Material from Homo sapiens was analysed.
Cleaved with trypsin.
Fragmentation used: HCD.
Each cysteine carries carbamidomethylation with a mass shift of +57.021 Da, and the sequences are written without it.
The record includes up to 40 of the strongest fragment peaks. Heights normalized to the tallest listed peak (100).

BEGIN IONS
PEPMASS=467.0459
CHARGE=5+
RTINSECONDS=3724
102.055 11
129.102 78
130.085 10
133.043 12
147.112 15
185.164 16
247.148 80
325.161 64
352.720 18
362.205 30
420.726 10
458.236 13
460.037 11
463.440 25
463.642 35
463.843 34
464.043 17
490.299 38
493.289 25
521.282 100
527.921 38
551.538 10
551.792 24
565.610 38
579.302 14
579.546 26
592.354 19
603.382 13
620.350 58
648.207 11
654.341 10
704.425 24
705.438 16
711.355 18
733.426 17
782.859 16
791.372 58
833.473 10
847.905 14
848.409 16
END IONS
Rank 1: QGRPVVICDKEDTETIKNTK
Confidence: 90%
Lower-ranked matches: n/a
Mods: only the fixed ones
Elemental formula: C97H167N29O35S
Precursor error: +1.3 ppm
Backbone bonds with an ion: 9 of 19
Peak assignments: 147.112 [y_1], 362.205 [y_3], 490.299 [y_4], 603.382 [y_5], 704.425 [y_6], 352.720 [y_6++], 833.473 [y_7], 711.355 [y_12++], 791.372 [y_13++], 527.921 [y_13+++], 847.905 [y_14++], 565.610 [y_14+++], 129.102 [y_1-H2O], 130.085 [y_1-NH3], 782.859 [y_13-NH3++], 325.161 [b_3-NH3], 521.282 [b_5-NH3], 620.350 [b_6-NH3], 733.426 [b_7-NH3], 463.440 [prec-H2O^5], 463.642 [prec-NH3^5], 102.055 [E immonium], 133.043 [C(cam) immonium], 463.843 [prec-NH3^5 M+1], 464.043 [prec-NH3^5 M+2], 848.409 [y_14++ M+1]